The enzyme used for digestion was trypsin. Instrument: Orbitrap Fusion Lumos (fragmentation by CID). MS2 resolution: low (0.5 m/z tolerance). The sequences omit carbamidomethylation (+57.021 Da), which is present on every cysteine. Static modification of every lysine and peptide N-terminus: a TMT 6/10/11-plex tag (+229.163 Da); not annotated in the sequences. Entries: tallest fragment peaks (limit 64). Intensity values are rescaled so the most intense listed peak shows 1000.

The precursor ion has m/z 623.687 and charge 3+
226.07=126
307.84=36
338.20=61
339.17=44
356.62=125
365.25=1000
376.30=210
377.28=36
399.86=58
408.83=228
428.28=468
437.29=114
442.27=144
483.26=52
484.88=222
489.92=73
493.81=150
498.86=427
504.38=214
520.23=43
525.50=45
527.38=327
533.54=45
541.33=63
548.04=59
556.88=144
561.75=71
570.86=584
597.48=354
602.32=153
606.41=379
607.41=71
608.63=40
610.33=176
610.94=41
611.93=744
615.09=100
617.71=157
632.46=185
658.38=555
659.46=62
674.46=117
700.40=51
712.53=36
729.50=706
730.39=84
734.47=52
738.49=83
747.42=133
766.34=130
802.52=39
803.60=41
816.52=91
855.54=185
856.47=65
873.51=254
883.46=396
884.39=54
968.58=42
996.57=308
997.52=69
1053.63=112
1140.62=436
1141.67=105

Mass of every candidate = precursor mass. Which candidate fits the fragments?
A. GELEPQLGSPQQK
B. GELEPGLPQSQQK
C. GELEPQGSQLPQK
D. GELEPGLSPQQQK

A. Ion matches (b and y): 16 for A, 5 for B, 6 for C and 5 for D.

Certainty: very strong, 99%
Peak assignments:
365.25,y4++
376.30,y1+
377.28,y1+ isotope
408.83,y5++
428.28,y6-H2O++
437.29,y6++
442.27,b6++
484.88,y7-H2O++
489.92,b7-H2O++
493.81,y7++
498.86,b7++
504.38,y2+
527.38,b8++
570.86,b9++
597.48,y9-H2O++
606.41,y9++
610.33,b10-H2O++
617.71,precursor-H2O+++
632.46,y3+
658.38,b4+
659.46,b4+ isotope
674.46,b11-H2O++
712.53,y4-NH3+
729.50,y4+
730.39,y4+ isotope
738.49,b12-H2O++
747.42,b12++
816.52,y5+
855.54,y6-H2O+ or a6+
873.51,y6+
883.46,b6+
884.39,b6+ isotope
996.57,b7+
997.52,b7+ isotope
1053.63,b8+
1140.62,b9+
1141.67,b9+ isotope